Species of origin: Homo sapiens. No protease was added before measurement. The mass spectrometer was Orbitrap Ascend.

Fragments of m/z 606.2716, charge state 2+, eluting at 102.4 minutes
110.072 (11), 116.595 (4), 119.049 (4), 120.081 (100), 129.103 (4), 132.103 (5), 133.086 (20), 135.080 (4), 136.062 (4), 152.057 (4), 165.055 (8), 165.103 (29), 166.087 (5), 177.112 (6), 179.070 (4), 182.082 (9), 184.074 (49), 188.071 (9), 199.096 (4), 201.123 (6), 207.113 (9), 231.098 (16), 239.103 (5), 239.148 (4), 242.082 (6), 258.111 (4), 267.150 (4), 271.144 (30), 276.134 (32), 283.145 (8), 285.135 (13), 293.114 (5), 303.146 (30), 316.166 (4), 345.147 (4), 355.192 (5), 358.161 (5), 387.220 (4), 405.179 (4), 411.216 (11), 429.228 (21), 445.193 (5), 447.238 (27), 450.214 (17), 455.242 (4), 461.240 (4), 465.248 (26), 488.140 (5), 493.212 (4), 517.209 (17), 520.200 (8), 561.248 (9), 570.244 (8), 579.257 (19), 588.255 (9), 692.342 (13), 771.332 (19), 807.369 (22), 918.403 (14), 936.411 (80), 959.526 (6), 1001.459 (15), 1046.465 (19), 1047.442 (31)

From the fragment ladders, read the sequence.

Given a precursor m/z of 606.2716 and a charge of 2+, the neutral mass equals 1210.529 Da.

Start at 19.018 (water plus a proton) and follow the y series from the C-terminus:
y1 166.087: +147.069 = F
y2 303.146: +137.059 = H
y3 450.214: +147.068 = F
y4 579.257: +129.043 = E
y5 692.342: +113.085 = L/I
y6 807.369: +115.027 = D
y7 936.411: +129.042 = E
Going from the last y ion to the whole peptide (MH+): 275.12 = a gap that may be F + Q, or K + M(+15.99) (this step gives no order)

With a proton (1.007) as the starting point, the b ladder from the N-terminus reads:
b2 276.134: +275.127 = a gap that may be F + Q, or K + M(+15.99) (this step gives no order)
b3 405.179: +129.045 = E
b4 520.200: +115.021 = D
b? 1046.465: +526.265 = an unresolved gap
MH+ minus water minus the last b ion: 147.06 = F

Combined: <275.127>EDLEFHF. These steps give only the mass of each gap. Any L could be I.

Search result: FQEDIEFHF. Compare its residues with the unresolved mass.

275.127 = FQ (calculated 275.127)
The peptide's calculated mass is 1210.529 Da.

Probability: 0.99
Assignments:
120.081  immonium F
936.411  y7+
276.134  b2+
1047.442  y8-NH3+
303.146  y2+
807.369  y6+
1046.465  b8+
579.257  y4+
450.214  y3+
918.403  y7-H2O+
692.342  y5+
285.135  y2-H2O+
110.072  immonium H
561.248  y4-H2O+
520.200  b4+
166.087  y1+
358.161  int. EDI
258.111  int. QE
405.179  b3+